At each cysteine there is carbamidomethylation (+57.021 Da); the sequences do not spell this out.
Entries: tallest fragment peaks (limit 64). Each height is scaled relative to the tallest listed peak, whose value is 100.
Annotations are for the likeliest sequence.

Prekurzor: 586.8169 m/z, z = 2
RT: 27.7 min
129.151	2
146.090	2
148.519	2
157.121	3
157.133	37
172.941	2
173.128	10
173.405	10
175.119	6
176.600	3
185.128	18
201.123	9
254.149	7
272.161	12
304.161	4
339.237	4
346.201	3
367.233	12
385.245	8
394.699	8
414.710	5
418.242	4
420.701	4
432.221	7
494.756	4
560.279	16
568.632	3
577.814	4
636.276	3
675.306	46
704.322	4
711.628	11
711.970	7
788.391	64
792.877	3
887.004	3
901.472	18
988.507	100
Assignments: {"988.51": "y8", "788.39": "y6", "675.31": "y5", "157.13": "a2", "901.47": "y7", "185.13": "b2", "560.28": "y4", "367.23": "b4-H2O", "272.16": "b3", "173.13": "internal IS-CO", "201.12": "internal IS", "385.25": "b4", "394.70": "y6²⁺", "254.15": "b3-H2O", "432.22": "y3", "175.12": "y1", "494.76": "y8²⁺", "304.16": "y2", "577.81": "parent-H2O²⁺"}
Sequence: AISLLDQQER (0.99)
Modified residues: none; Elemental formula: C49H85N15O18; Calculated mass: 1171.6197 Da; Mass error: -0.4 ppm; Intensity explained: 83%; Backbone bonds with an ion: 8 of 9; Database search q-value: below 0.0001; Source protein: Uncharacterized protein (FEAC_18150, A0A0D8FT46); Protein positions: 465-474; Organism: Ferrimicrobium acidiphilum; Order not shown by the fragments: A1-I2

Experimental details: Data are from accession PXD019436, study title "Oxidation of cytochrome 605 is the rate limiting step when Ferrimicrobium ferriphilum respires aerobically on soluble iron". The sample originates from Ferrimicrobium acidiphilum DSM 19497. Recorded for this sample: strain: DSM 19497; material: cells. The proteins underwent trypsin digestion. The fragmentation method was HCD, and the measurements were made on Orbitrap Fusion.